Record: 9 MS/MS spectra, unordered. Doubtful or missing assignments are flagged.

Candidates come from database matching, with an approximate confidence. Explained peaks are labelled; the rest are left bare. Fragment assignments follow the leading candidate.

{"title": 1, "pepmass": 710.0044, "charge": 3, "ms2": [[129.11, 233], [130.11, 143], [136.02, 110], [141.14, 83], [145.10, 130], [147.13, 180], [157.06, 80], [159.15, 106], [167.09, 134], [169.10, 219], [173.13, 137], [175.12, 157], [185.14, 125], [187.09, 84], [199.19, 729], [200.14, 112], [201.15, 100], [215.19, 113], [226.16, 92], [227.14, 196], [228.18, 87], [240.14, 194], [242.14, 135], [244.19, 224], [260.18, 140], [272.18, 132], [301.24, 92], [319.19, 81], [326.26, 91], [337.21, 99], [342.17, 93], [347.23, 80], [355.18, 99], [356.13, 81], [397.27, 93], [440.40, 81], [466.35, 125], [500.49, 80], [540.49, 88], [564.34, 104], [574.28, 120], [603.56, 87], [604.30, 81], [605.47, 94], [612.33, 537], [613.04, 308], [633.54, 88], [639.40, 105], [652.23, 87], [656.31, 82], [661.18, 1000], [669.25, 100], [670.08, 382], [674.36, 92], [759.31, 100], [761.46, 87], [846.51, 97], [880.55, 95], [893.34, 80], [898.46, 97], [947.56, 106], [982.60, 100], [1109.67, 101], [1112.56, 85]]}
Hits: none found

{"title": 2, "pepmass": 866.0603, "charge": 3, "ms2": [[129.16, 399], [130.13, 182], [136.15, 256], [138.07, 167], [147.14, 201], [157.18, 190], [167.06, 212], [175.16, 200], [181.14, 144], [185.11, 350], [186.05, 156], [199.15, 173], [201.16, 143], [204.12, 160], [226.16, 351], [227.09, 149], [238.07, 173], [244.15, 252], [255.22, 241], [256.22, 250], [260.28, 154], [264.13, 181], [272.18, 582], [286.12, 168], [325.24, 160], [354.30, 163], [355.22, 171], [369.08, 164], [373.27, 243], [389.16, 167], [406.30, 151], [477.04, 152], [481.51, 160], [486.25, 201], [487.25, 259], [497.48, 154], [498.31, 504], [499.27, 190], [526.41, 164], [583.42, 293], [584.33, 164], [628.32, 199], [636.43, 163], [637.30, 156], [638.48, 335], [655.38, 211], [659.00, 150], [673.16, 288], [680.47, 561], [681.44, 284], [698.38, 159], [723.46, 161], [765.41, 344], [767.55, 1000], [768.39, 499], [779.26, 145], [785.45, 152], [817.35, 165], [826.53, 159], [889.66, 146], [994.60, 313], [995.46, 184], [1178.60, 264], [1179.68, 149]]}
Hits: no reliable match

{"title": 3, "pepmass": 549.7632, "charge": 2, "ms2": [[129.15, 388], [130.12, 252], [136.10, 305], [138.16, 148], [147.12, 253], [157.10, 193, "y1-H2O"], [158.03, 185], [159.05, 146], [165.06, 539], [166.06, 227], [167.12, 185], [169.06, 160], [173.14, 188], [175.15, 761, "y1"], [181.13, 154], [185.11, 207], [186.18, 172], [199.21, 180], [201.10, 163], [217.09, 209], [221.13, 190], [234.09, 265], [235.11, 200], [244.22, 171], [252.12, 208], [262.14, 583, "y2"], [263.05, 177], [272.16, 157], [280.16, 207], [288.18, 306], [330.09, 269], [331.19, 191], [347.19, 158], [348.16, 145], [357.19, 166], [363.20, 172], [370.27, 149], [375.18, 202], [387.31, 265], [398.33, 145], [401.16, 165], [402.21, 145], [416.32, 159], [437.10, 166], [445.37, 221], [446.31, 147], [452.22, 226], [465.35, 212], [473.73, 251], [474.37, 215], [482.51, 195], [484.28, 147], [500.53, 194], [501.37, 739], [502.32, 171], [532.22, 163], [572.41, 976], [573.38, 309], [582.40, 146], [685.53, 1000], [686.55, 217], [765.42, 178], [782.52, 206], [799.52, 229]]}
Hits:
1) GGS[Phospho]ARATRSR: toss-up, 40%
2) GGSARAT[Phospho]RSR: toss-up, 40%
3) GGSARATRS[Phospho]R: long shot, 10%
Same sequence; the site is what is uncertain.

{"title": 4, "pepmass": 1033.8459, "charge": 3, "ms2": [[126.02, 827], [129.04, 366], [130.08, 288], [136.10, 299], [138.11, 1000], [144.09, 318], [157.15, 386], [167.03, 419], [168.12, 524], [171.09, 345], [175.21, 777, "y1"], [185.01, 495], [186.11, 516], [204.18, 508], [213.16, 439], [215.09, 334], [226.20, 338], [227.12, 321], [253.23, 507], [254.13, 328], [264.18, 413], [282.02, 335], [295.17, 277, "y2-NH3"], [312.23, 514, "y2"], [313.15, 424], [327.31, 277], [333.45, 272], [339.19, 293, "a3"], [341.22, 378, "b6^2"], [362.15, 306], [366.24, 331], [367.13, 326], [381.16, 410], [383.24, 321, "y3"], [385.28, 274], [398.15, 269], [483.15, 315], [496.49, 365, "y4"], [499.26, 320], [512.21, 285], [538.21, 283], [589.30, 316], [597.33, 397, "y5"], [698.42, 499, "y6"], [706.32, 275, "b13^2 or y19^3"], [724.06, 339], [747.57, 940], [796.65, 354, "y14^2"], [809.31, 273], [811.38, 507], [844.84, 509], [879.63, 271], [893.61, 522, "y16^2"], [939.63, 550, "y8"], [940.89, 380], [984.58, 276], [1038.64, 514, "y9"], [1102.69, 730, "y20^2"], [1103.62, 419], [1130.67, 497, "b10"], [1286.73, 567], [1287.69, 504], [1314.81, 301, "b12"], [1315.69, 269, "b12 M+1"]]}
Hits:
1) LRPQSVQSSFPSPPS[Phospho]PSSDVQLTTLAHR: toss-up, 40%
2) LRPQSVQSSFPSPPSPS[Phospho]SDVQLTTLAHR: long shot, 30%
3) LRPQSVQSSFPSPPSPSS[Phospho]DVQLTTLAHR: long shot, 25%
Same sequence; the site is what is uncertain.

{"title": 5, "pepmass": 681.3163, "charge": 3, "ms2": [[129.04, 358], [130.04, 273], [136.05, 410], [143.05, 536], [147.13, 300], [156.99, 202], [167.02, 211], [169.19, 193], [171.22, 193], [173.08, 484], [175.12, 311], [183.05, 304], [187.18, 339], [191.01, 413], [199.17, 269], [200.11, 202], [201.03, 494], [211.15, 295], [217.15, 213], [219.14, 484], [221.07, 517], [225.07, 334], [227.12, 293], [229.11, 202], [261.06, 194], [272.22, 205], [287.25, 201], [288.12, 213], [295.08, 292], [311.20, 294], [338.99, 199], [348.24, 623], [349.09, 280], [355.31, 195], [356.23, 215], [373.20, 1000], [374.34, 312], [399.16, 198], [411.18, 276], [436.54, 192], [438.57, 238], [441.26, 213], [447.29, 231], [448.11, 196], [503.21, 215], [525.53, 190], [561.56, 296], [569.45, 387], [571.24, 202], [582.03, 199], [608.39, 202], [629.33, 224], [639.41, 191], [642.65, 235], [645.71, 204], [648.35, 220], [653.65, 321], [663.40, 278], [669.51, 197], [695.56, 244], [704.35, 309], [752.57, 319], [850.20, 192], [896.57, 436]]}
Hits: no confident match

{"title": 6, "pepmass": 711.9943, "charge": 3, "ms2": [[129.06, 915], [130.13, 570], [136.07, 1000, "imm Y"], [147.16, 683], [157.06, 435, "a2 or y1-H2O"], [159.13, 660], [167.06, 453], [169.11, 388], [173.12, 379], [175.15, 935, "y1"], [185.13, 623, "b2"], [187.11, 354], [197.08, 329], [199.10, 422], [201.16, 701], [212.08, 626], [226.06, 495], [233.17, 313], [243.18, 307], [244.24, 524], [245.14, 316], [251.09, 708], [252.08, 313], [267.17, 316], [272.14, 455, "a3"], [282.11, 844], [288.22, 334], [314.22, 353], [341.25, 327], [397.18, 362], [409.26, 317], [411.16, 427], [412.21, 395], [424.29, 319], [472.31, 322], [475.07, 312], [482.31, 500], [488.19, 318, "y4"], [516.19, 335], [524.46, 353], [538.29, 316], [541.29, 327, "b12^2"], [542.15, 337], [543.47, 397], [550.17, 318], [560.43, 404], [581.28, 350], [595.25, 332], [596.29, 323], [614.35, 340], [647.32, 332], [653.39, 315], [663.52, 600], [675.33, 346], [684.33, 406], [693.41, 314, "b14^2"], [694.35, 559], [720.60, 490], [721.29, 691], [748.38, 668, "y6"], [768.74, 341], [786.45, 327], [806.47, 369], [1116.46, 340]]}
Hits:
1) SPDEALPGGLGSHS[Phospho]PYALER with an M+1 precursor: toss-up, 55%
2) S[Phospho]PDEALPGGLGSHSPYALER with an M+1 precursor: long shot, 30%
Same sequence; the site is what is uncertain.

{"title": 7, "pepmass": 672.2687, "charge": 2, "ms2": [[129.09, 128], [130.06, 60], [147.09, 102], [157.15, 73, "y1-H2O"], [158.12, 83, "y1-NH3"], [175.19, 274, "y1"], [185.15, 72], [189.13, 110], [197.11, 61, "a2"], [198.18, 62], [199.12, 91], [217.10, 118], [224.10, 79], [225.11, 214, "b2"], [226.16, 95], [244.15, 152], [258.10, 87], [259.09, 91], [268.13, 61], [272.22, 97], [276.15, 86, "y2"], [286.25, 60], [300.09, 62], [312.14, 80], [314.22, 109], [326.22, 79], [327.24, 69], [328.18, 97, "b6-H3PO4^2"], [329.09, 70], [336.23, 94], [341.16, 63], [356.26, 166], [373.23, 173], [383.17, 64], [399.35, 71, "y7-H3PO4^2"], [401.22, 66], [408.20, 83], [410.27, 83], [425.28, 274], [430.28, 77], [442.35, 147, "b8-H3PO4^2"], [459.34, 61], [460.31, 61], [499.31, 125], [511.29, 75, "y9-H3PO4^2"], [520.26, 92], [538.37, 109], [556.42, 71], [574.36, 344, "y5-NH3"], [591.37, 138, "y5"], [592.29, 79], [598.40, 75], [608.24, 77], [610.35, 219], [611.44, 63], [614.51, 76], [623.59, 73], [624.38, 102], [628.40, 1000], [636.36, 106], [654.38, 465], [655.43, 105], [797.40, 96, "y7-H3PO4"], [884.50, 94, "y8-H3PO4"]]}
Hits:
1) HSHSHS[Phospho]PMSTR: likely, 65%
2) HSHS[Phospho]HSPMSTR: long shot, 30%
Same sequence; the site is what is uncertain.

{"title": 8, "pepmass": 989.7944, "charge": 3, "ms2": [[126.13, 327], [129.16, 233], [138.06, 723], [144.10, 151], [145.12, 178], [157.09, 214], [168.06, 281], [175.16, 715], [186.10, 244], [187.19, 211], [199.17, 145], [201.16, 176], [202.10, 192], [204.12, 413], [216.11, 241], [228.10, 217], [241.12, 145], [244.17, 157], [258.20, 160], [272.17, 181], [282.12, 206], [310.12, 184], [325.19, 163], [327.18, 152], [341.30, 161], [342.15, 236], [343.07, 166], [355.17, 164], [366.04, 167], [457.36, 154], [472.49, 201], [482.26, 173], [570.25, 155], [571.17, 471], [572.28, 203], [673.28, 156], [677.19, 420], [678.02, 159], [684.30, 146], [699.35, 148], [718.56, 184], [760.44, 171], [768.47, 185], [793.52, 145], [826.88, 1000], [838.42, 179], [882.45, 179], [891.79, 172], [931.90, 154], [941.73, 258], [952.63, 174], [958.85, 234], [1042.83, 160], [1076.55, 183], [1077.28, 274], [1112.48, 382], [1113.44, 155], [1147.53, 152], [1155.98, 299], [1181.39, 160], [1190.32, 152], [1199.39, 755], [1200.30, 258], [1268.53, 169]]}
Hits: no confident match

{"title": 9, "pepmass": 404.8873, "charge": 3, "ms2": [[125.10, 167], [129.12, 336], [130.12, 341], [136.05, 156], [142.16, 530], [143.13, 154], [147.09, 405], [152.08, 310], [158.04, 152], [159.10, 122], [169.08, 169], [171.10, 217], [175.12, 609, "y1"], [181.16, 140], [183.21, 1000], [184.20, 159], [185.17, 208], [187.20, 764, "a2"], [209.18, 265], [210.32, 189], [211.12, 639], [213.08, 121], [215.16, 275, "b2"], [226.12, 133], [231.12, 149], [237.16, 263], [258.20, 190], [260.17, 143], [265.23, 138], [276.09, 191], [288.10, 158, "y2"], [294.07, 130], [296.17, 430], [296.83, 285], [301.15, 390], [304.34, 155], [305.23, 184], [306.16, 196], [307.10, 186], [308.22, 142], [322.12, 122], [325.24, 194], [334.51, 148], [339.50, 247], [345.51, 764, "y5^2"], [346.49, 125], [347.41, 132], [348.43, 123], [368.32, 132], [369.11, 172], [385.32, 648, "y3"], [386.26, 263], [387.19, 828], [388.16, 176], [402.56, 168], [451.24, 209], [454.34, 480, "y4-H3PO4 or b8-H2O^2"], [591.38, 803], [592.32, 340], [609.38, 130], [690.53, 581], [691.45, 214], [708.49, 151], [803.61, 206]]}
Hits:
1) LTPIVHS[Phospho]PLR: likely, 80%
2) LT[Phospho]PIVHSPLR: long shot, 20%
Same sequence; the site is what is uncertain.

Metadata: This sample is of Mus musculus origin. The mass spectrometer used for acquisition was Orbitrap Fusion Lumos. Fragment m/z values are accurate only to about 0.5.